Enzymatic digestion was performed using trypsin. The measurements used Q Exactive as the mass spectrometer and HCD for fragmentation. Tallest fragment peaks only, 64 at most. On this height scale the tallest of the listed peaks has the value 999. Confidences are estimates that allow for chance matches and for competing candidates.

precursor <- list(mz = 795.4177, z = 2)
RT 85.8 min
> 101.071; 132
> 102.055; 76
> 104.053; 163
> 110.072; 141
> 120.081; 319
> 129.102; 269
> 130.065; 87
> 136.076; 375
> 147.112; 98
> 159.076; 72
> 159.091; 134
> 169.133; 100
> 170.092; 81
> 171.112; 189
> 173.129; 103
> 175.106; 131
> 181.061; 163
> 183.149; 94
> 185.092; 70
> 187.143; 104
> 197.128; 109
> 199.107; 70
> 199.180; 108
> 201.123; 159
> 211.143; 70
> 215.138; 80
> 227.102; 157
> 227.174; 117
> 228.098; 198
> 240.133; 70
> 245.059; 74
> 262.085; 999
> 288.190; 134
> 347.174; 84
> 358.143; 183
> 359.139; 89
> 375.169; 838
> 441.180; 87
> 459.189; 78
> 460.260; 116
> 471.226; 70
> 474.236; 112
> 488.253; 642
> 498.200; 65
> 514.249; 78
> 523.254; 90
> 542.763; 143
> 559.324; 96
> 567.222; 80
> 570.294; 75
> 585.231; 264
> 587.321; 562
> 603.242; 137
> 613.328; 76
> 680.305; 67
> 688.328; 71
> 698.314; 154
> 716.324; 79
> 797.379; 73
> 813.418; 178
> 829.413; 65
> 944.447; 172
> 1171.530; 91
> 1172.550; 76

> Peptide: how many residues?
It contains 15 residues.

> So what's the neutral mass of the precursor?
Subtract 1.00728 from the m/z and multiply the result by 2: 1588.821 Da.

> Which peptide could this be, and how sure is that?
NM[+15.9949]IIVPEMTGSIIGV - 99%

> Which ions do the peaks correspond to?
- 262.085: b(2)
- 375.169: b(3)
- 488.253: b(4)
- 587.321: b(5)
- 171.112: int IG
- 358.143: b(3)-17
- 813.418: b(7)
- 104.053: imm M
- 201.123: int SI
- 227.102: int PE
- 603.242: int PEMTGS
- 288.190: y(3)
- 175.106: y(2)
- 227.174: int II
- 460.260: a(4)
- 197.128: int VP
- 199.180: int II-28
- 173.129: int SI-28
- 169.133: int VP-28
- 559.324: a(5)
- 347.174: a(3)
- 459.189: int PEMT
- 102.055: imm E
- 570.294: b(5)-17
- 245.059: b(2)-17
- 159.076: int TG
- 471.226: b(4)-17
- 199.107: int PE-28

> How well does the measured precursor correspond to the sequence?
The error is +0.2 ppm, given a calculated m/z of 795.4175.

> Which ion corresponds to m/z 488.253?
The signal at m/z 488.253 corresponds to b(4), namely the first 4 residues (NMII), charge 1+.